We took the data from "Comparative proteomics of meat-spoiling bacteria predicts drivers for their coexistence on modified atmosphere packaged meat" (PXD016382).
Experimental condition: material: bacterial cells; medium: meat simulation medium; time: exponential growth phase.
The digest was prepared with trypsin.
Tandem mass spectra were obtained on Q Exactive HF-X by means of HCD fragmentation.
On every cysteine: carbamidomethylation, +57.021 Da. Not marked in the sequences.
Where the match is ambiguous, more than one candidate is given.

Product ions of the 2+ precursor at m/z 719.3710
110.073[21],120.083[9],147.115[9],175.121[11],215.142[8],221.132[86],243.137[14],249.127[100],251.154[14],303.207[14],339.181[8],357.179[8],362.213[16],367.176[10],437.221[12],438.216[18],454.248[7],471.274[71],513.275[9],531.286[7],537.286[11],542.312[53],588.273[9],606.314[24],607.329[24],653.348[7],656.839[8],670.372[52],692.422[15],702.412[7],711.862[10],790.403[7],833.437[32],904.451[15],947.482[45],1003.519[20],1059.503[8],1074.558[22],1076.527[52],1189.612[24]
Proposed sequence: TFIENYQAPQAR, probability 99%
Monoisotopic mass: 1436.7048 Da
Matched intensity: 68%
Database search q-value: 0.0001
Stretches of unproven order: T1-F2, P9-A11
Peak identities: y1 at 175.121, y4 at 471.274, y5 at 542.312, y6 at 670.372, y7 at 833.437, y8 at 947.482, y9 at 1076.527, y10 at 1189.612, b2 at 249.127, b3 at 362.213, y4-NH3 at 454.248, y6-NH3 at 653.348, y9-NH3 at 1059.503, b5-NH3 at 588.273, a2 at 221.132, internal-IE-CO at 215.142, internal-IE at 243.137, internal-IEN at 357.179, Imm-F at 120.083